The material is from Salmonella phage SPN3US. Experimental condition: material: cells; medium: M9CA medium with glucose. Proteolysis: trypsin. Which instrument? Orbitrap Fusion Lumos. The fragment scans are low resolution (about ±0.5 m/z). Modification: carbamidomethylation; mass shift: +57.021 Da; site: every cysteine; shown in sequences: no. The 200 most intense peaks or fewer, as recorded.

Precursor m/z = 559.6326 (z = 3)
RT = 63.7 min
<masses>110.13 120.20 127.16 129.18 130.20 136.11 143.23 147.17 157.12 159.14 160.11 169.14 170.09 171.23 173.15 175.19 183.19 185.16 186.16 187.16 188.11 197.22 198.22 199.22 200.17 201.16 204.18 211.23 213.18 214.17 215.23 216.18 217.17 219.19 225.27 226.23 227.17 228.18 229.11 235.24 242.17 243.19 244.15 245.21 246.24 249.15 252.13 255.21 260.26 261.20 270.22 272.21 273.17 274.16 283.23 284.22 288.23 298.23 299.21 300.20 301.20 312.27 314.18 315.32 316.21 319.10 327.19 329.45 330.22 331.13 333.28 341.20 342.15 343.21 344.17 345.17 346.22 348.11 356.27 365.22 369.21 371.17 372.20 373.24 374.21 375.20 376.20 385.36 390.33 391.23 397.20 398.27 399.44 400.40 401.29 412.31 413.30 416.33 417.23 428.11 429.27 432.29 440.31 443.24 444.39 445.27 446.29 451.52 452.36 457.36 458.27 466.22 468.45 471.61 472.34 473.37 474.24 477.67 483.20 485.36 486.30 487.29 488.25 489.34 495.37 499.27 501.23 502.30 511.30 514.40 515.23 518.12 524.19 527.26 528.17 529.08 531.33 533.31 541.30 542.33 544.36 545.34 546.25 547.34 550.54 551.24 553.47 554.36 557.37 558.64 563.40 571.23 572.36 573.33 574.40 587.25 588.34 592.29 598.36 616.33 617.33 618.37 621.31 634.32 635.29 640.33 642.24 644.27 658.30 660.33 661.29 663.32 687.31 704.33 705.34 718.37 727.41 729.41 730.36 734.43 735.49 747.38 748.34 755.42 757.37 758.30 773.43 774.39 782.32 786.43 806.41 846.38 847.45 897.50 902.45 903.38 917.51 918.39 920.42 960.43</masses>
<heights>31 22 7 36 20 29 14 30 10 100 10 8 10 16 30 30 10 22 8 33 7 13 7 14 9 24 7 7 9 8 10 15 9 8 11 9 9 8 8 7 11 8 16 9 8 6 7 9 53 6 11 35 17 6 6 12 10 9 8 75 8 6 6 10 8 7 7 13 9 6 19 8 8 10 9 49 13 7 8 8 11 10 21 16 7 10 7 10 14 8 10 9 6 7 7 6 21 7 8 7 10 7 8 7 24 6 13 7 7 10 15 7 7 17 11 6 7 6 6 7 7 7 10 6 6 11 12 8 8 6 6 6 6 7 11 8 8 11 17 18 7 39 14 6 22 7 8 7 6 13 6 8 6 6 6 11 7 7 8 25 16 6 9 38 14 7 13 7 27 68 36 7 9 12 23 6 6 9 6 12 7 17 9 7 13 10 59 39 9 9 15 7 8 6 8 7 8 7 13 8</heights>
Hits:
1. LSKEEAVNTATSLWK (confidence 99%)
PTMs: none
Elemental formula: C74H121N19O25
Monoisotopic mass: 1675.8781 Da
Precursor mass error: -1.3 ppm
Intensity explained: 15%
Backbone bonds with an ion: 11 of 14
Neutral mass: 1675.876 Da
Order not fixed by the main ion series: L1-S2, K3-E4, L13-W14
Matched peaks:
147.17	y1 +K
446.29	y3 +LW
533.31	y4 +S
634.32	y5 +T
705.34	y6 +A
806.41	y7 +T
920.42	y8 +N
201.16	b2 +LS
458.27	b4 +KE
587.25	b5 +E
658.30	b6 +A
757.37	b7 +V
687.31	y6-H2O
640.33	b6-H2O
616.33	b12++ or y5-H2O
159.14	imm(W)
635.29	y5 M+1